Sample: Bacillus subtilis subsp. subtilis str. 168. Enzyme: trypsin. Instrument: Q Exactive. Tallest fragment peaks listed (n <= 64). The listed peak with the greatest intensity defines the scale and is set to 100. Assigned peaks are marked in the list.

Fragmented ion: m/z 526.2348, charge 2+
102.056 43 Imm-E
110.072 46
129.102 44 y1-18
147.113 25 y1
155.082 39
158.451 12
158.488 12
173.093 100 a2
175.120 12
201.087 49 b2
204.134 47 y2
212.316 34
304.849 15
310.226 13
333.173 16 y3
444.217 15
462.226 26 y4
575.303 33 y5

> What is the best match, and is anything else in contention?
1. AEEM[Oxidation]IEEGK (0.99)

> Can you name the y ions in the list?
y1, y2, y3, y4 and y5.

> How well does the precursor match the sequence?
Error in ppm: +1.1 (calculated m/z 526.2342).